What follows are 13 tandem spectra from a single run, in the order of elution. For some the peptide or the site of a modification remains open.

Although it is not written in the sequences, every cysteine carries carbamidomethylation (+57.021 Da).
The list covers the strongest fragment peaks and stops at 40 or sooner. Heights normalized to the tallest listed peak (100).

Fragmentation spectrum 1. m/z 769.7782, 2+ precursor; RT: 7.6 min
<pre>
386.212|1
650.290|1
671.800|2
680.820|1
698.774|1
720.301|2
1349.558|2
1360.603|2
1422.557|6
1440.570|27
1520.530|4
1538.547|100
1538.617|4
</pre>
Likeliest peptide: S[+79.9663]QGCSRETS[+79.9663]PNR (prob. 30%); alternatively SQGCS[+79.9663]RETS[+79.9663]PNR (prob. 10%); alternatively S[+79.9663]QGCS[+79.9663]RETSPNR (prob. 5%); alternatively SQGCSRET[+79.9663]S[+79.9663]PNR (prob. 5%)
Labelled peaks for the first candidate: 1538.547 [precursor+], 386.212 [y3+]

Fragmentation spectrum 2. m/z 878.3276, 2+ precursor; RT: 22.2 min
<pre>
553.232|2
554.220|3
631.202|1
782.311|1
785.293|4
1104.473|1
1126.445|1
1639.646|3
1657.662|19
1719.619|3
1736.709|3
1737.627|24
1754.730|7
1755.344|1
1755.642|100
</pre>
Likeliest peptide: EGHETPMDIDS[+79.9663]DDSK (prob. 45%); alternatively EGHETPMDIDSDDS[+79.9663]K (prob. 45%)
Taxon: Homo sapiens
Labelled peaks for the first candidate: 1755.642 [precursor+], 785.293 [y13++], 554.220 [b5+], 631.202 [y5+], 782.311 [b7+], 1104.473 [y10-H3PO4+]

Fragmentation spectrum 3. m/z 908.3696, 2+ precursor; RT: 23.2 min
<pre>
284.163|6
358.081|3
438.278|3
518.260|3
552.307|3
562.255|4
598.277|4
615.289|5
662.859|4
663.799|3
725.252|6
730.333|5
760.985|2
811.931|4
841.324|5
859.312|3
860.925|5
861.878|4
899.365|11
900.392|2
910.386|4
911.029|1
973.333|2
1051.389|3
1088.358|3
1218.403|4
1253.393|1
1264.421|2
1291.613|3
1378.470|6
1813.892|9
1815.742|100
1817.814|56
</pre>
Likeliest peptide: YNQTHY[+79.9663]DFDNPPPK (prob. 35%); alternatively Y[+79.9663]NQTHYDFDNPPPK (prob. 15%); alternatively YNQT[+79.9663]HYDFDNPPPK (prob. 10%)
Labelled peaks for the first candidate: 1815.742 [precursor+], 899.365 [precursor-H2O++], 1378.470 [b10+], 438.278 [y4+], 552.307 [y5+], 1264.421 [b9+]

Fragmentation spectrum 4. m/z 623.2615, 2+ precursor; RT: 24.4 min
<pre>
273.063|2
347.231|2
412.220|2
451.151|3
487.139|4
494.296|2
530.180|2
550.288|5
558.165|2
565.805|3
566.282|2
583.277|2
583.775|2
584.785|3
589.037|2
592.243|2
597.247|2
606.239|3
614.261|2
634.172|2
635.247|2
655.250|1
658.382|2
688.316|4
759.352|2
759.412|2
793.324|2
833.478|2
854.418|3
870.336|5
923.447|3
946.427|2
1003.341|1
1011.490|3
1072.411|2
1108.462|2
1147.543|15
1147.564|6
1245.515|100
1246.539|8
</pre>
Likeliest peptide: HS[+79.9663]SSGDTFSLK (prob. 40%); alternatively HSS[+79.9663]SGDTFSLK (prob. 40%); alternatively HSSS[+79.9663]GDTFSLK (prob. 5%)
Taxon: Homo sapiens
Labelled peaks for the first candidate: 1245.515 [precursor+], 854.418 [y8+], 923.447 [y9-H2O+], 614.261 [precursor-H2O++], 347.231 [y3+], 1108.462 [y10+], 494.296 [y4+]

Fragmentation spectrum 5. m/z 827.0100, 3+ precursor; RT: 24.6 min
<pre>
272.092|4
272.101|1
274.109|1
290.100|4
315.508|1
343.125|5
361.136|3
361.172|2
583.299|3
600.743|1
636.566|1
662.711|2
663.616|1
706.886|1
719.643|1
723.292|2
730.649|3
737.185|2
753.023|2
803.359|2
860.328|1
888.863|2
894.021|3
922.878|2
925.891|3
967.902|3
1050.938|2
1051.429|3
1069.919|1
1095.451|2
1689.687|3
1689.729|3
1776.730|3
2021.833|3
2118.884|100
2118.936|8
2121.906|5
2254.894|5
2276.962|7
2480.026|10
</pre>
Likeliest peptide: DSSAPSSASSSVTDLY[+79.9663]CTPHSSR (prob. 90%)
Elemental formula: C96H152N29O44PS
Theoretical neutral mass: 2478.0006 Da
Matched intensity: 72%
Cleavages seen: 9 of 22
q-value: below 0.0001
Taxon: Homo sapiens
Order taken from the database: D1-S2, S7-A8, S10-D14, L15-T18, P19-R23
Labelled peaks: 2118.884 [y19+], 2276.962 [y21+], 343.125 [b4-H2O+], 290.100 [b3+], 272.092 [b3-H2O+], 1776.730 [y15+], 2021.833 [y18+], 1051.429 [y19-NH3++], 361.136 [b4+], 967.902 [y17++], 730.649 [y20+++], 583.299 [y5+], 1689.687 [y14+], 1050.938 [y19-H2O++], 1095.451 [y20++], 888.863 [y15++], 361.172 [internal SSSV], 600.743 [y9++]

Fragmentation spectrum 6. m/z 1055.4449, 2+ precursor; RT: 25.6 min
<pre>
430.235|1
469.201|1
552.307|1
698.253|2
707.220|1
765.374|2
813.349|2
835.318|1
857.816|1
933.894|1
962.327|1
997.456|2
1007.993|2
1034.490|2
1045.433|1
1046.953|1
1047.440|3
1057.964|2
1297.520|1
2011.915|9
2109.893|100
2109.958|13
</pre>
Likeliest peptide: KDNQESS[+79.9663]DAELSSSEYIK (prob. 15%); alternatively KDNQES[+79.9663]SDAELSSSEYIK (prob. 10%); alternatively KDNQESSDAELS[+79.9663]SSEYIK (prob. 10%); alternatively KDNQESSDAELSSS[+79.9663]EYIK (prob. 10%)
Labelled peaks for the first candidate: 2109.893 [precursor+], 552.307 [y4+], 469.201 [b4-NH3+], 835.318 [b15-H2O++], 933.894 [y16++], 1046.953 [precursor-NH3++], 1297.520 [b11+]

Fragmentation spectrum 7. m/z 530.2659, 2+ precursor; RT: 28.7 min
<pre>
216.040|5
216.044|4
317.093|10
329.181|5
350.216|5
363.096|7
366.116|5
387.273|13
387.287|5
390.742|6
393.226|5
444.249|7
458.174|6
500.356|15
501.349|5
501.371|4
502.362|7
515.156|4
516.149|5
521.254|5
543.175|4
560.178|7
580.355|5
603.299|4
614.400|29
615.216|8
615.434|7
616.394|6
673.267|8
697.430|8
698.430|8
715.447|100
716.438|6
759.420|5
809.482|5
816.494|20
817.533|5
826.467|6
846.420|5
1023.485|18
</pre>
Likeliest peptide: Y[+79.9663]TTNLVIR (prob. 99%)
Elemental formula: C44H75N12O16P
Theoretical neutral mass: 1058.5162 Da
Matched intensity: 56%
Cleavages seen: 5 of 7
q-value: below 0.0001
Taxon: Homo sapiens
Order taken from the database: V6-R8
Labelled peaks: 715.447 [y6+], 614.400 [y5+], 816.494 [y7+], 500.356 [y4+], 387.273 [y3+], 317.093 [a2+], 697.430 [y6-H2O+], 673.267 [b5+], 560.178 [b4+], 329.181 [internal TNL], 216.044 [a1+]

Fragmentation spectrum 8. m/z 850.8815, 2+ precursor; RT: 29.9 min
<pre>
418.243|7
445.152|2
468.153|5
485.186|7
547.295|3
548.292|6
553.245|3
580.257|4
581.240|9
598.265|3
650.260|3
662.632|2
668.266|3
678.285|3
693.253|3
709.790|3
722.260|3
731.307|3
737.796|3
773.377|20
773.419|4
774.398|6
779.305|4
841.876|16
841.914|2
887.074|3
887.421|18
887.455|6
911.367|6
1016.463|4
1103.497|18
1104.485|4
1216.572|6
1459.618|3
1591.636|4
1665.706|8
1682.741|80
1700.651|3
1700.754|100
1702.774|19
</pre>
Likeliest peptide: QIY[+79.9663]LSENPEETAAR (prob. 99%)
Elemental formula: C69H110N19O29P
Theoretical neutral mass: 1699.7454 Da
Matched intensity: 56%
Cleavages seen: 7 of 13
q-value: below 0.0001
Taxon: Homo sapiens
Order taken from the database: Q1-I2, P8-E10, T11-R14
Labelled peaks: 1700.754 [precursor+], 773.377 [y7+], 887.421 [y8+], 1103.497 [y10+], 841.876 [precursor-H2O++], 581.240 [b4-NH3+], 418.243 [y4+], 485.186 [b3+], 1216.572 [y11+], 911.367 [b7-NH3+], 468.153 [b3-NH3+], 580.257 [b4-H2O+], 1016.463 [y9+], 1459.618 [y12+], 668.266 [b5-NH3+], 598.265 [b4+]

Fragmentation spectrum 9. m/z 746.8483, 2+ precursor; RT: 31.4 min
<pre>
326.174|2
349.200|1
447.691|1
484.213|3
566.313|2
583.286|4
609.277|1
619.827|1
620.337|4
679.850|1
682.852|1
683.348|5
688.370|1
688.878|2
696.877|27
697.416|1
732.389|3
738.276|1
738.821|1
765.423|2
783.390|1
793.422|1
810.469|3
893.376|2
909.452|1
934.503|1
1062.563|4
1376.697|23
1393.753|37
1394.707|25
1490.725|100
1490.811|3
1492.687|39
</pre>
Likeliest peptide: S[+79.9663]SPHASLGGFPVEK (prob. 40%); alternatively SS[+79.9663]PHASLGGFPVEK (prob. 15%)
Labelled peaks for the first candidate: 1492.687 [precursor+], 619.827 [y12++], 609.277 [b12++]

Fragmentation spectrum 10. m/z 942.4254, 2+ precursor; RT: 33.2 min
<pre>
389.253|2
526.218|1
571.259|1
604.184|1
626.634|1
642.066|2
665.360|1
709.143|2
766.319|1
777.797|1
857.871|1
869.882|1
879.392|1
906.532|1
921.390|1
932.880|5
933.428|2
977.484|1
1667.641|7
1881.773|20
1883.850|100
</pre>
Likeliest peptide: FKVES[+79.9663]EQQYFEIEK (prob. 40%); alternatively FKVESEQQY[+79.9663]FEIEK (prob. 20%)
Labelled peaks for the first candidate: 1883.850 [precursor+], 933.428 [precursor-H2O++], 665.360 [y5+]

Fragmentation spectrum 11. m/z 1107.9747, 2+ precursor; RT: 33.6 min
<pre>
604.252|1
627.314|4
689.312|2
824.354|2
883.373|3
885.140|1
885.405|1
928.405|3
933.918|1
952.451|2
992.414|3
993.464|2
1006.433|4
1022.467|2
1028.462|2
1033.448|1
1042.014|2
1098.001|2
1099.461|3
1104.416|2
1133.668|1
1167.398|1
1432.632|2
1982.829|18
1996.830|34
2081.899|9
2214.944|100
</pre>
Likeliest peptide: FAPPVDRPAPTY[+79.9663]SNMEEVD (prob. 85%)
Elemental formula: C94H140N23O35PS
Theoretical neutral mass: 2213.9341 Da
Matched intensity: 81%
Cleavages seen: 5 of 18
Order taken from the database: F1-A2, P3-D6, R7-P10, T11-E17
Labelled peaks: 2214.944 [precursor+], 1996.830 [y17+], 1982.829 [b17+], 2081.899 [b18+], 627.314 [b6+], 1099.461 [precursor-NH3++], 1167.398 [y9+]

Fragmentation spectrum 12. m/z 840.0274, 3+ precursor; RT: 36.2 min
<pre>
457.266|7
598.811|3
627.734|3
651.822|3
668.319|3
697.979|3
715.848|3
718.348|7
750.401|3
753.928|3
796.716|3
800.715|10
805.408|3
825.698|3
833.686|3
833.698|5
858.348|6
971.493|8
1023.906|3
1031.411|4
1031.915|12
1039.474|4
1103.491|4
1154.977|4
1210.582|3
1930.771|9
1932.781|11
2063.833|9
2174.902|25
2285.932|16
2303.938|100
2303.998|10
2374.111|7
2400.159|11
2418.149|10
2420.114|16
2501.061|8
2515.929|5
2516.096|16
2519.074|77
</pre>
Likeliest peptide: TIELMNTSVMEDQNEDES[+79.9663]PKK (prob. 85%)
Elemental formula: C99H165N26O44PS2
Theoretical neutral mass: 2517.0652 Da
Matched intensity: 40%
Cleavages seen: 5 of 20
Taxon: Homo sapiens
Order taken from the database: T1-I2, N6-T7, S8-K21
Labelled peaks: 2303.938 [y19+], 2174.902 [y18+], 2285.932 [y19-H2O+], 1930.771 [y16+], 971.493 [b9-H2O+], 457.266 [b4+], 858.348 [y14++], 1031.411 [y17++]

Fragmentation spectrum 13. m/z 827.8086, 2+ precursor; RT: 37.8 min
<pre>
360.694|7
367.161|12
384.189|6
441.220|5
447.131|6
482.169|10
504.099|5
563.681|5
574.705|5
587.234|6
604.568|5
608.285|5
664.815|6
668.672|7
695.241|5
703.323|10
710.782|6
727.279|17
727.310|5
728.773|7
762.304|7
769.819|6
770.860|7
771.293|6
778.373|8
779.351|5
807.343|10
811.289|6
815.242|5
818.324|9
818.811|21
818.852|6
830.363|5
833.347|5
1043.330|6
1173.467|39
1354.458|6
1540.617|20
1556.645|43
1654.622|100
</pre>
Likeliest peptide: NSVT[+79.9663]PDMMEEMYK (prob. 80%); alternatively NS[+79.9663]VTPDMMEEMYK (prob. 5%)
Taxon: Homo sapiens
Labelled peaks for the first candidate: 1654.622 [precursor+], 1173.467 [y9+], 818.811 [precursor-H2O++], 727.279 [y11++], 482.169 [b4+], 384.189 [b4-H3PO4+], 587.234 [y9++], 1354.458 [y10+], 441.220 [y3+], 727.310 [b7-H3PO4+]

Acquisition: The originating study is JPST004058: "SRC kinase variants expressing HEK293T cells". Source species: Homo sapiens. Conditions of this sample: strain: HEK293T; material: cell lysate; extract: TiO2 phosphopeptide enrichment. The peptides come from proteins digested with trypsin.